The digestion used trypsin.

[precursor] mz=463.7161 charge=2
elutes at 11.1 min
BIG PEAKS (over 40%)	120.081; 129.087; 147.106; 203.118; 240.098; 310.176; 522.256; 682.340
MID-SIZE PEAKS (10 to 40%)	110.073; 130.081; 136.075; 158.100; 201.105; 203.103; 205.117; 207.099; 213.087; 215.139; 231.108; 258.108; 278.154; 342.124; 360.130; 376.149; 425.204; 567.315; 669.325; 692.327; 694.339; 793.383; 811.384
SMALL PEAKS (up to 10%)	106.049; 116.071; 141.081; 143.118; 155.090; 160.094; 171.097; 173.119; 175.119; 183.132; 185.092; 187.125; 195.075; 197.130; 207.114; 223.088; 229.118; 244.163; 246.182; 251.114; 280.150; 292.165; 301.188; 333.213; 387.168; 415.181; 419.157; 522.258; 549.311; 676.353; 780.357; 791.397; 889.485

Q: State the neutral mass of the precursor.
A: Mass (neutral) 925.418 Da, computed as (m/z − 1.00728) × 2.

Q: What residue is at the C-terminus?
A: Lysine [K].

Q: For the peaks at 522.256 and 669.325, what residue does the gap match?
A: The interval measures 147.069 and matches phenylalanine (F), residue mass 147.068.

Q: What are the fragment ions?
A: {"310.176": "y2", "425.204": "y3", "522.256": "y4", "669.325": "y5", "258.108": "b2", "292.165": "y2-H2O", "780.357": "y6-NH3", "240.098": "b2-H2O", "387.168": "b3-H2O", "376.149": "internal PDY", "120.081": "Imm-F", "136.075": "Imm-Y"}

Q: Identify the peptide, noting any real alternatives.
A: EQFPDYK
Estimated confidence: 90%

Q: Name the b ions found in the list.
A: b2.

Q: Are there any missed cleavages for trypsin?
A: No site was missed.

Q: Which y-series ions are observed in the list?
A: y2, y3, y4 and y5.